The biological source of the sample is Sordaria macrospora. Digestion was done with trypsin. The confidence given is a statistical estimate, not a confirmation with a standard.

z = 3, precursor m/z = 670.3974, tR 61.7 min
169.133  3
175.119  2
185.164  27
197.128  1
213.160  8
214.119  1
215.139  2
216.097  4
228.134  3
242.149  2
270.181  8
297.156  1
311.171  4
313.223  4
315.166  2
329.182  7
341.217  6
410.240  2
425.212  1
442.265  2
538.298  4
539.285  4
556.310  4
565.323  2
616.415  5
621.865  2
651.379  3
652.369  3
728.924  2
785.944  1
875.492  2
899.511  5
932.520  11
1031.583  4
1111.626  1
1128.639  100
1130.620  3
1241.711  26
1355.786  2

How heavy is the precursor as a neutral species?
2008.170 Da, found by subtracting 1.00728 from the m/z and multiplying the difference by 3.

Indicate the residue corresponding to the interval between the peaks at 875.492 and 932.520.
Gap: 57.028 | Match: glycine (G) | Residue mass: 57.021

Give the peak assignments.
169.133: int(PV-CO), 175.119: y1, 185.164: a2, 197.128: int(PV), 213.160: b2, 214.119: int(VN), 215.139: int(TI), 216.097: int(NT), 228.134: int(GAV), 242.149: int(IGA), 270.181: b3, 297.156: int(VNT-H2O), 311.171: int(NTI-H2O), 313.223: a4, 315.166: int(VNT), 329.182: int(NTI), 341.217: b4, 442.265: int(NTII), 556.310: y11-NH3^2, 616.415: y5, 875.492: y8, 932.520: y9, 1031.583: y10, 1111.626: y11-NH3, 1128.639: y11, 1241.711: y12

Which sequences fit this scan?
VIGAVNTIIPVGSGDKVTLR
Confidence: 99%

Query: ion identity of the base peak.
m/z 1128.639 is identified as y11, representing the last 11 residues (PVGSGDKVTLR), charge 1+.

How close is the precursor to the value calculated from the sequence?
The theoretical m/z is 670.3966, which gives an error of +1.1 ppm.